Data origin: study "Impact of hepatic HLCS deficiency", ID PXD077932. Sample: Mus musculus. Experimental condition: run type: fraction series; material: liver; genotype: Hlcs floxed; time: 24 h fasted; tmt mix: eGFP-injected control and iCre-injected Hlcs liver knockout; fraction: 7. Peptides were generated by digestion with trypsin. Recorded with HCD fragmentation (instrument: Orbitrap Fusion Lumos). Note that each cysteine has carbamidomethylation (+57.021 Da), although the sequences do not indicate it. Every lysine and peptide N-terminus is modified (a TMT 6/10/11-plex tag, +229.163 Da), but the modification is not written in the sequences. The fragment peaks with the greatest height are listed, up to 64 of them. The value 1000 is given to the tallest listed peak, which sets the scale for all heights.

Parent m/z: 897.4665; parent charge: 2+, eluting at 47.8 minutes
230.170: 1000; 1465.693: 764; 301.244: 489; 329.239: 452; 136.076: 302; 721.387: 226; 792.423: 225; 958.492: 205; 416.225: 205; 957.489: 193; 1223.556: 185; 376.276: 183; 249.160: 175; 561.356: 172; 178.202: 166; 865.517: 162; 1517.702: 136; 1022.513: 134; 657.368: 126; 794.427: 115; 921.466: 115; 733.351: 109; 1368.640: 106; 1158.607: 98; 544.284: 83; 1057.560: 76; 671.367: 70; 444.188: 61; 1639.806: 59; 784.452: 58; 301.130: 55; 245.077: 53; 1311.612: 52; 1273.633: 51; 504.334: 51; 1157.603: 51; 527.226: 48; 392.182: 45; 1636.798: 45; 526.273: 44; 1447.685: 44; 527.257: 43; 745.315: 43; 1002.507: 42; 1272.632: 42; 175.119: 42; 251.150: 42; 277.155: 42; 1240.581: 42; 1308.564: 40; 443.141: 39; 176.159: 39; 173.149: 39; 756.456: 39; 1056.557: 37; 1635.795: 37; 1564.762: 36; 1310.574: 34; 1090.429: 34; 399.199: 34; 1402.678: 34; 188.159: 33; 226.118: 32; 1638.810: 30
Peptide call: VPGAW(+31.99)TEACGQK
Conf.: high
Formula: C72[13C]8H126N18[15N]2O24S
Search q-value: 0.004
From protein: Cytosolic 10-formyltetrahydrofolate dehydrogenase (Aldh1l1, Q8R0Y6)
Protein positions: 230-241
Protein's organism: Mus musculus
Observed mass: 1792.918 Da
Residues the ladder does not order: none
Assignments: 230.170 is tag ion, 1465.693 is y11, 301.244 is a1, 329.239 is b1, 721.387 is y4, 792.423 is y5, 1223.556 is y8-NH3, 376.276 is y1, 561.356 is y3, 1022.513 is y7, 921.466 is y6, 733.351 is y11++, 1368.640 is y10, 444.188 is int. PGAW(+31.99), 1311.612 is y9, 504.334 is y2, 1447.685 is y11-H2O, 1002.507 is b7, 1240.581 is y8, 226.118 is int. PGA